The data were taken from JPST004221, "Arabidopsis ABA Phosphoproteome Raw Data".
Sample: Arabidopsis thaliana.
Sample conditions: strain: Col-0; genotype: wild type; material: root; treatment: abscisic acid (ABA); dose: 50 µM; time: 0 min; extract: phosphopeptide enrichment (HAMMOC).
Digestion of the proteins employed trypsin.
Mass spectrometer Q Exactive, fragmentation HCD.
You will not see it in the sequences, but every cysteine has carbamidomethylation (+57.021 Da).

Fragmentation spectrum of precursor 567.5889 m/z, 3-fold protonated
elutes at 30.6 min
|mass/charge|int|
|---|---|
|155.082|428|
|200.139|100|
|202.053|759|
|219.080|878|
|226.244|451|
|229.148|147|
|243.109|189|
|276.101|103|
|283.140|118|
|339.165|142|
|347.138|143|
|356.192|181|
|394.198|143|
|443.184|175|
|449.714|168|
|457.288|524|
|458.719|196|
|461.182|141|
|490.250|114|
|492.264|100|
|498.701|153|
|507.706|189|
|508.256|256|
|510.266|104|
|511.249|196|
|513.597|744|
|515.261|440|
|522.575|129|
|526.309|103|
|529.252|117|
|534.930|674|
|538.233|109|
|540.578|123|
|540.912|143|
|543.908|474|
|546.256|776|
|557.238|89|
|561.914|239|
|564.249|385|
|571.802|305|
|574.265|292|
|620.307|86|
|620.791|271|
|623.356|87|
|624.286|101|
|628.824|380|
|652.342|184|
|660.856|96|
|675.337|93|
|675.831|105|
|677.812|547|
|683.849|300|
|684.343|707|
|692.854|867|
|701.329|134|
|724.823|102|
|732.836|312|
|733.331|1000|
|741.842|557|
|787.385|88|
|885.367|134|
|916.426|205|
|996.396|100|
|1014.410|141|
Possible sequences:
1) AM(ox)QNLIENM(ox)S(ph)PGRK: 99%
Chemical formula: C65H114N21O26PS2 | Calculated mass: 1699.7423 Da | Explained intensity: 69% | Backbone bonds with an ion: 9 of 13 | Measured neutral mass: 1699.745 Da
Annotated peaks: 457.29 (y4) | 229.15 (y4²⁺) | 624.29 (y5) | 885.37 (y7) | 443.18 (y7²⁺) | 1014.41 (y8) | 507.71 (y8²⁺) | 564.25 (y9²⁺) | 620.79 (y10²⁺) | 677.81 (y11²⁺) | 741.84 (y12²⁺) | 543.91 (y13³⁺) | 219.08 (b2) | 347.14 (b3) | 461.18 (b4) | 574.27 (b5) | 526.31 (y5-H3PO4) | 787.39 (y7-H3PO4) | 394.20 (y7-H3PO4²⁺) | 916.43 (y8-H3PO4) | 996.40 (y8-H2O) | 458.72 (y8-H3PO4²⁺) | 498.70 (y8-H2O²⁺) | 515.26 (y9-H3PO4²⁺) | 571.80 (y10-H3PO4²⁺) | 628.82 (y11-H3PO4²⁺) | 692.85 (y12-H3PO4²⁺) | 732.84 (y12-H2O²⁺) | 733.33 (y12-NH3²⁺) | 155.08 (b2-CH4SO) | 283.14 (b3-CH4SO) | 510.27 (b5-CH4SO) | 557.24 (b5-NH3) | 534.93 (precursor-H3PO4³⁺) | 546.26 (precursor-CH4SO³⁺) | 561.91 (precursor-NH3³⁺) | 243.11 (int(QN)) | 276.10 (int(M(ox)Q)) | 356.19 (int(QNL))